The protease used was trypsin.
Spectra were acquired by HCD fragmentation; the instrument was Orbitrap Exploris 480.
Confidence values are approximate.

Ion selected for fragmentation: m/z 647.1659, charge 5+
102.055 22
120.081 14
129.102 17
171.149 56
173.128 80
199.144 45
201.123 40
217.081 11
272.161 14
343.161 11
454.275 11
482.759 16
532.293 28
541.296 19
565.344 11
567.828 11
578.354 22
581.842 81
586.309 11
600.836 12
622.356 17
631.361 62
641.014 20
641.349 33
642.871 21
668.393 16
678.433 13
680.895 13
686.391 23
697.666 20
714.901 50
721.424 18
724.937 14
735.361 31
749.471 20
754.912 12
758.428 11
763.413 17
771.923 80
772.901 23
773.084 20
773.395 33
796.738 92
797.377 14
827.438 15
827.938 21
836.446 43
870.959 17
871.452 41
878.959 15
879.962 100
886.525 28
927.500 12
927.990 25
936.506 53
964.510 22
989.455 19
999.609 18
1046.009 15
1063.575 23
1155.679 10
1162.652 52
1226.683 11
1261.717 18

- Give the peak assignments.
  879.962: y16 2+ | 173.128: LS-CO internal | 771.923: y14 2+ | 631.361: b12 2+ | 171.149: a2 | 936.506: y17 2+ | 1162.652: b11 | 714.901: y13 2+ | 199.144: b2 | 836.446: y15 2+ | 871.452: y16-NH3 2+ | 201.123: LS internal | 886.525: y7 | 927.990: y17-NH3 2+ | 686.391: y12 2+ | 102.055: Imm-E | 578.354: y10 2+ | 827.938: y15-NH3 2+ | 642.871: y11 2+ | 749.471: y6 | 541.296: b5 | 1261.717: b12 | 999.609: y8 | 763.413: y14-NH3 2+ | 622.356: b12-H2O 2+ | 129.102: y1-H2O | 870.959: y16-H2O 2+ | 827.438: y15-H2O 2+ | 680.895: b13 2+ | 678.433: y5 | 927.500: y17-H2O 2+ | 343.161: LND internal | 217.081: SE internal | 565.344: y4

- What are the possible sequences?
  VVLNDPKAPVEVVLSENGSEGVIHALVYRK
P(correct): 90%
Alternative assignments: n/a

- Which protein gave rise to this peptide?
  ATP-dependent zinc metalloprotease FtsH (ftsH, B2UMY1), residues 66 to 95.

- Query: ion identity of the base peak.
  The ion y16 2+ accounts for m/z 879.962: the last 16 residues (SENGSEGVIHALVYRK), charge 2+.